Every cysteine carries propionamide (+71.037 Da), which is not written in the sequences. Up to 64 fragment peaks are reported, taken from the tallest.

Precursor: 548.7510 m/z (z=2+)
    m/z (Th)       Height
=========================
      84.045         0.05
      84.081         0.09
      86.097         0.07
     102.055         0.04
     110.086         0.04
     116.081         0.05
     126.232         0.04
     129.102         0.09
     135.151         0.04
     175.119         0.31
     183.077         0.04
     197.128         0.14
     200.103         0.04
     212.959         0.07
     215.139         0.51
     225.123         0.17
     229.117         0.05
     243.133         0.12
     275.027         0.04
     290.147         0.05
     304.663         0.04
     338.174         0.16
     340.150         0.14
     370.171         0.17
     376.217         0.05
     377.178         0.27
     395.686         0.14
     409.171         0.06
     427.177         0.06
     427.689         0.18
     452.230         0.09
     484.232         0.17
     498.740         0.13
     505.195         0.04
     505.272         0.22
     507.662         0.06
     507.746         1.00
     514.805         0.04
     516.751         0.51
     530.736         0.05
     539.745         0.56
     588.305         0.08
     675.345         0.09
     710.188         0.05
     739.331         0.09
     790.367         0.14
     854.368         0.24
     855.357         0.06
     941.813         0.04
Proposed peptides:
- ELDSM(ox)KSDR (high)
Molecular formula: C42H73N13O19S
Theoretical neutral mass: 1095.4866 Da
Error: +0.7 ppm
Backbone bonds with an ion: 7 of 8
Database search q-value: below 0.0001
From protein: D-beta-hydroxybutyrate dehydrogenase, mitochondrial (BDH1, Q02337)
Position in protein: 98-106
Organism: Bos taurus
Annotated peaks: 539.745 [prec-H2O++], 215.139 [a2], 516.751 [prec-CH4SO++], 175.119 [y1], 377.178 [y3], 854.368 [y7], 505.272 [y4], 427.689 [y7++], 225.123 [b2-H2O], 370.171 [y6++], 484.232 [y8++], 338.174 [y6-CH4SO++], 395.686 [y7-CH4SO++], 790.367 [y7-CH4SO], 340.150 [b3-H2O], 243.133 [b2], 675.345 [y6-CH4SO], 739.331 [y6], 84.081 [imm(K-NH3)], 452.230 [y8-CH4SO++], 86.097 [imm(L/I)], 427.177 [b4-H2O], 84.045 [imm(E-H2O)], 229.117 [int(LD)], 290.147 [y2], 102.055 [a1]

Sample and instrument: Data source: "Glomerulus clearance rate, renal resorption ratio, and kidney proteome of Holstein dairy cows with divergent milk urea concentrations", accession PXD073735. Sample from Bos taurus. Digestion protease: trypsin. The spectra were recorded on Q Exactive HF.